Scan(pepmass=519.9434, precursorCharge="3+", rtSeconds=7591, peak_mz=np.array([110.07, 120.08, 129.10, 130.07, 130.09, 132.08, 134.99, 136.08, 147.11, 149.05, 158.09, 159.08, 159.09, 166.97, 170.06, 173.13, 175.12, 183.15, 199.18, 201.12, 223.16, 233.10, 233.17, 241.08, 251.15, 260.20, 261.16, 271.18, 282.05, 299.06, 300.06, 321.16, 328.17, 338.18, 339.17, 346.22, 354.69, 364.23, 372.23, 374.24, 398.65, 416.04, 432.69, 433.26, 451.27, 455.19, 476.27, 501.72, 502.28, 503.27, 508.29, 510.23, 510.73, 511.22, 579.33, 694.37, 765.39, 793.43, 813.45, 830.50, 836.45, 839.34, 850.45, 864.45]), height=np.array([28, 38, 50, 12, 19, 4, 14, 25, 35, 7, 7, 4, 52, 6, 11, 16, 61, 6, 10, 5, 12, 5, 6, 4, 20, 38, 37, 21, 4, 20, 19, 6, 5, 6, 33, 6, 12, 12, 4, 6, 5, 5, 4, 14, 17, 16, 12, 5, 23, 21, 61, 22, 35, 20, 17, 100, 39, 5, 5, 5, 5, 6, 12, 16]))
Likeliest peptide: HILSQEGVWGLYR (0.99)
Modified residues: none; Precursor error: -1.0 ppm; Explained intensity: 50%; Backbone bonds with an ion: 10 of 12; Protein's organism: Mus musculus; Precursor neutral mass: 1556.808 Da; Order not fixed by the main ion series: H1-I2, G10-L11
Ions assigned: 175.12: y1; 338.18: y2; 508.29: y4; 694.37: y5; 793.43: y6; 850.45: y7; 251.15: b2; 364.23: b3; 451.27: b4; 579.33: b5; 354.69: b6^2+; 765.39: b7; 864.45: b8; 158.09: y1-NH3; 321.16: y2-NH3; 339.17: y5-NH3^2+; 346.22: b3-H2O; 433.26: b4-H2O; 223.16: a2; 173.13: internal LS-CO; 201.12: internal LS; 110.07: H immonium; 136.08: Y immonium; 159.09: W immonium

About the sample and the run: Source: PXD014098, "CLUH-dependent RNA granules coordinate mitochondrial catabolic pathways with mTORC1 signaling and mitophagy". Organism(s): Mus musculus. Recorded for this sample: material: primary hepatocytes; genotype: liver-specific Cluh knockout. Protein cleavage by trypsin. The instrument in this experiment was Q Exactive; ions were fragmented by HCD.